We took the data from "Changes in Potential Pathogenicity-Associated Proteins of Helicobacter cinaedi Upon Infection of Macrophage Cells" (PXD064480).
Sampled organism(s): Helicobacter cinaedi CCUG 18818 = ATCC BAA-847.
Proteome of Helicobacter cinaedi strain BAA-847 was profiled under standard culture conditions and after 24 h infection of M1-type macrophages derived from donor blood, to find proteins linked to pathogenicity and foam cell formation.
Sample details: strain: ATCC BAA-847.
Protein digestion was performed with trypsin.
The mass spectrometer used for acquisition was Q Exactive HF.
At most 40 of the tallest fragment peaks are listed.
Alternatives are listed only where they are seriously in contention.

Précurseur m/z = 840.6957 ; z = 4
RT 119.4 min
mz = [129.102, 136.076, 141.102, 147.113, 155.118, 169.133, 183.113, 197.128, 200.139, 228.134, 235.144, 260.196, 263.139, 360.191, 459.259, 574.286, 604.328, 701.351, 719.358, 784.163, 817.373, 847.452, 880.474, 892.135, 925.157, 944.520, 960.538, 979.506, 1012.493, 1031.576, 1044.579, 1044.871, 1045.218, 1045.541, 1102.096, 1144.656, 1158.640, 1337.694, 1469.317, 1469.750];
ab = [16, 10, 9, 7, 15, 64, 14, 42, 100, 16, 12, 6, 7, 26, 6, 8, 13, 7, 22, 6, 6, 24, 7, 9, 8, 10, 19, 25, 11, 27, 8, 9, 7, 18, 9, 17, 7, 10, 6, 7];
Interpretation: NIPVYVDNELDSIKNEATSLLAIKDSEQLK
Confidence in the match: 99%
PTMs: none; Formula: C147H243N37O52; Theoretical neutral mass: 3358.7508 Da; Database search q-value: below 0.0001; Species: Helicobacter cinaedi; Observed mass: 3358.754 Da
Peak identities: 147.113 (y1); 260.196 (y2); 604.328 (y5); 719.358 (y6); 847.452 (y7); 960.538 (y8); 1031.576 (y9); 1144.656 (y10); 880.474 (y16 2+); 944.520 (y17 2+); 1044.579 (y19 2+); 1102.096 (y20 2+); 1158.640 (y21 2+); 1337.694 (y24 2+); 892.135 (y24 3+); 925.157 (y25 3+); 979.506 (y26 3+); 1044.871 (y28 3+); 228.134 (b2); 129.102 (y1-H2O); 701.351 (y6-H2O); 200.139 (a2); 169.133 (int(PV-CO)); 197.128 (int(PV)); 235.144 (int(VY-CO)); 263.139 (int(VY)); 360.191 (int(PVY)); 459.259 (int(PVYV)); 574.286 (int(PVYVD)); 136.076 (imm. Y)